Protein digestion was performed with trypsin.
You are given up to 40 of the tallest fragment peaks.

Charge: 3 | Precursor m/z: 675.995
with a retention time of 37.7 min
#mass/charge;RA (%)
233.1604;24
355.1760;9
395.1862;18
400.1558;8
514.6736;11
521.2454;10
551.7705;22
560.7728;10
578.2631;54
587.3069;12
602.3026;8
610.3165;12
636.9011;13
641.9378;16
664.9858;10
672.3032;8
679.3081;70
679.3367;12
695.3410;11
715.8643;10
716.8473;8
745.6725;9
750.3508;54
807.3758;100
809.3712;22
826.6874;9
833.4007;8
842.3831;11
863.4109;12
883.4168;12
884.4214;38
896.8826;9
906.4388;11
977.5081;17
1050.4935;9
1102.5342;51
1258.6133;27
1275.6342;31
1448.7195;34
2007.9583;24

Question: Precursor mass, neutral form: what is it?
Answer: Multiplying (m/z − 1.00728) by 3 gives a neutral mass of 2024.963 Da.

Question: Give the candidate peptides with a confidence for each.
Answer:
1) LFTDKEEIGSVGATGMQSR (99%)

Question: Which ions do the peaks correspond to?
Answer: 233.16 -> a2, 395.19 -> y8-H2O²⁺, 521.25 -> y4, 551.77 -> b10-H2O²⁺, 560.77 -> b10²⁺, 578.26 -> y5, 587.31 -> b5-H2O, 610.32 -> b11²⁺, 679.31 -> y6, 715.86 -> b14-H2O²⁺, 750.35 -> y7, 807.38 -> y8, 863.41 -> b7, 883.42 -> y17²⁺, 906.44 -> y9, 1050.49 -> y11, 1102.53 -> b10-H2O, 1258.61 -> b12-H2O, 1448.72 -> b14